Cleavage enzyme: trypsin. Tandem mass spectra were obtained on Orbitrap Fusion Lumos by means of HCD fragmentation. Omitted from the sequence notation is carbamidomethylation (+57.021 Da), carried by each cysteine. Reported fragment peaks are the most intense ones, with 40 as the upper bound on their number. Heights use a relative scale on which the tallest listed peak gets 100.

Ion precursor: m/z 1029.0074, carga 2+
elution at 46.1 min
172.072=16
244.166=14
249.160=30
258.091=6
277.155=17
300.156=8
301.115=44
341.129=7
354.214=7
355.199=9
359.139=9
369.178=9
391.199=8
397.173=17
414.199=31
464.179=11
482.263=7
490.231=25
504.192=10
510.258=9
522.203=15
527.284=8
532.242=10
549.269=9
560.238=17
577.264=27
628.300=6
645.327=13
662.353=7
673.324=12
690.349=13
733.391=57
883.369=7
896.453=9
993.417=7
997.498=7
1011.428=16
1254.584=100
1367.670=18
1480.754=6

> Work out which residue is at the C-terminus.
Lysine, K.

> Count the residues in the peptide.
Number of residues: 17.

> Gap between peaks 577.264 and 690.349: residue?
The residue matching the gap of 113.085 is leucine or isoleucine (L/I), residue mass 113.084.

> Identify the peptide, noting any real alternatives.
YINGEIIPCTYPTYQPK (confidence 0.99)

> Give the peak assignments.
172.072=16 internal NG
244.166=14 y2
249.160=30 a2
258.091=6 internal PC
277.155=17 b2
300.156=8 internal GEI
301.115=44 internal NGE
341.129=7 internal PCT-H2O
354.214=7 y3-H2O
355.199=9 y3-NH3
359.139=9 internal PCT
369.178=9 ?
391.199=8 b3
397.173=17 ?
414.199=31 internal INGE
464.179=11 ?
482.263=7 ?
490.231=25 internal PTYQ
504.192=10 ?
510.258=9 ?
522.203=15 internal PCTY
527.284=8 ?
532.242=10 ?
549.269=9 a5
560.238=17 b5-NH3
577.264=27 b5
628.300=6 ?
645.327=13 ?
662.353=7 a6
673.324=12 b6-NH3
690.349=13 b6
733.391=57 y6
883.369=7 ?
896.453=9 y7
993.417=7 ?
997.498=7 y8
1011.428=16 ?
1254.584=100 y10
1367.670=18 y11
1480.754=6 y12

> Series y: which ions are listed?
y2, y6, y7, y8, y10, y11 and y12.

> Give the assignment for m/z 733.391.
m/z 733.391 = y6; the last 6 residues (PTYQPK), charge 1+.

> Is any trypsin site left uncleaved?
There are none.